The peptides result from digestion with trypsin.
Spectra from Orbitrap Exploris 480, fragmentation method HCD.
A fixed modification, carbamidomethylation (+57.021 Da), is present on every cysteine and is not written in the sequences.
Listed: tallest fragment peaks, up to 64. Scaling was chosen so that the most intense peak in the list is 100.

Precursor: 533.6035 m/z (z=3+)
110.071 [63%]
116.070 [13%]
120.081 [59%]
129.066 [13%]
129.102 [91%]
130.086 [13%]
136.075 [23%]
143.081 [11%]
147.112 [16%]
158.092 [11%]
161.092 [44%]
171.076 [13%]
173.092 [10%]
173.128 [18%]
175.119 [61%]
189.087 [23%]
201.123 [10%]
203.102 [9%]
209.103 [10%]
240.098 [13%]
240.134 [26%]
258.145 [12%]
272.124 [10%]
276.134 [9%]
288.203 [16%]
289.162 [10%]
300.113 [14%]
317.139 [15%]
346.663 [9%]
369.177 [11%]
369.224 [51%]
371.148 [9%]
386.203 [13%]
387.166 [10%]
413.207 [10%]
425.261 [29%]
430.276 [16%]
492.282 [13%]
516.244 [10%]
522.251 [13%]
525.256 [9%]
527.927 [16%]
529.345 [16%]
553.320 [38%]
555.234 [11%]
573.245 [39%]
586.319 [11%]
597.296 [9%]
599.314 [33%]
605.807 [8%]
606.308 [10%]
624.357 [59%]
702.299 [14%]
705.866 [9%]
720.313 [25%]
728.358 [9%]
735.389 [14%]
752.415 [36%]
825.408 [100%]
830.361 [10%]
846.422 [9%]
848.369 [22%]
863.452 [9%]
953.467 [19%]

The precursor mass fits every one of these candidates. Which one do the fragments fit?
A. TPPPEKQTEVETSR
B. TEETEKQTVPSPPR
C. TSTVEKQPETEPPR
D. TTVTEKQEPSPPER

Answer: C (TSTVEKQPETEPPR). b and y ion matches: 2 for A, 3 for B, 10 for C and 2 for D.

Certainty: 99%
Fragment ions: 158.092 is y1-NH3, 161.092 is a2, 171.076 is b2-H2O, 175.119 is y1, 189.087 is b2, 272.124 is b3-H2O, 369.224 is y3, 386.203 is EKQ internal, 413.207 is y7++, 527.927 is parent-NH3+++, 597.296 is y10-NH3++, 599.314 is y5, 605.807 is y10++, 606.308 is y10++ M+1, 705.866 is y12++, 728.358 is y6, 825.408 is y7, 953.467 is y8